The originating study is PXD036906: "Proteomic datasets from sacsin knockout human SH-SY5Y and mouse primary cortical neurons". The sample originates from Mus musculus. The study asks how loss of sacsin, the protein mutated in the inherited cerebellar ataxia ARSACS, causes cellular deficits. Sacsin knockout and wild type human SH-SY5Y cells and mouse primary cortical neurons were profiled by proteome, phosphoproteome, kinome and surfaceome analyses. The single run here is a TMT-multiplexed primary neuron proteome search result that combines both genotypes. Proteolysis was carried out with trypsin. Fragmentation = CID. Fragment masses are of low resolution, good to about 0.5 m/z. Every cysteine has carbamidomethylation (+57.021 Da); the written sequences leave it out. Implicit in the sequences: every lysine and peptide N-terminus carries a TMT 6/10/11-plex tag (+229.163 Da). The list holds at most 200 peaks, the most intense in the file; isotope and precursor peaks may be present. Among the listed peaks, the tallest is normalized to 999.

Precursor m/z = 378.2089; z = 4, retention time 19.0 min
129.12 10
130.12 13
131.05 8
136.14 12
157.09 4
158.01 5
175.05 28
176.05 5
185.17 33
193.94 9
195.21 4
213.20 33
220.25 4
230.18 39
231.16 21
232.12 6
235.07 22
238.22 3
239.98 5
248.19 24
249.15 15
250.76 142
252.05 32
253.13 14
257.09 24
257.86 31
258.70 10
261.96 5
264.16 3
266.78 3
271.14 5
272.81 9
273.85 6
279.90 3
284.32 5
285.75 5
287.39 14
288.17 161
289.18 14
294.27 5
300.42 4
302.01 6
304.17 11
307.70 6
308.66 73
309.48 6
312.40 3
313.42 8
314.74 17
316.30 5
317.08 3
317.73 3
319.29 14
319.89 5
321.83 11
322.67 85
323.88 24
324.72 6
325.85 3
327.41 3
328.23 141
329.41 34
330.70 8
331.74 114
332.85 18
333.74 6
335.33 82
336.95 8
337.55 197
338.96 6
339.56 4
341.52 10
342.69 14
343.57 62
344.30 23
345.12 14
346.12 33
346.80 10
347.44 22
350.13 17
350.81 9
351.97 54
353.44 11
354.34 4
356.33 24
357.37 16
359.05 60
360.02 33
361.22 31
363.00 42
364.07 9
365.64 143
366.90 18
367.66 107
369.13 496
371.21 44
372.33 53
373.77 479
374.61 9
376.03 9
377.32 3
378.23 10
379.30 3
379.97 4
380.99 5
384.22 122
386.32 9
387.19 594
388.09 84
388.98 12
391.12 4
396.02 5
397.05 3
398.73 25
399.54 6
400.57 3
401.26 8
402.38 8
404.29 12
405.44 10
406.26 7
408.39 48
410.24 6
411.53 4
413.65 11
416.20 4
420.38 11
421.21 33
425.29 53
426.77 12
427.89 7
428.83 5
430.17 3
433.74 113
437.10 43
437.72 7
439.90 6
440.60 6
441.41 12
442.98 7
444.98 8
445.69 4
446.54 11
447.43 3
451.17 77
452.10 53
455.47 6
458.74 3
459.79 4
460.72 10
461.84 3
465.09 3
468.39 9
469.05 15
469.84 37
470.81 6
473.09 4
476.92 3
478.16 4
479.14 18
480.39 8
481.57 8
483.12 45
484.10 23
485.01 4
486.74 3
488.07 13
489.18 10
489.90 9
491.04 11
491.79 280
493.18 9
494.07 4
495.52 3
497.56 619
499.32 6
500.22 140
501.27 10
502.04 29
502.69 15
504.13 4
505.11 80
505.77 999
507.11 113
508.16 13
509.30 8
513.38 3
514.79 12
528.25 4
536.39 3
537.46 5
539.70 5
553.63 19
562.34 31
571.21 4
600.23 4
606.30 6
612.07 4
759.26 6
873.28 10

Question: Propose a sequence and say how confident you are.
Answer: GGYHDNHIVIR, probability 0.99

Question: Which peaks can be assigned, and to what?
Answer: b7++ (505.77), y3 (387.19), y3-H2O (369.13), p-H2O++++ (373.77), b7+++ (337.55), y2 (288.17), y4++ (250.76), y4 (500.22), b3 (507.11), y7++ (433.74), b4++ (322.67), y3 isotope (388.09), y8+++ (335.33), b6++ (437.10), b8++ (562.34), y1 (175.05), b2 (344.30), b3 isotope (508.16), y4 isotope (501.27)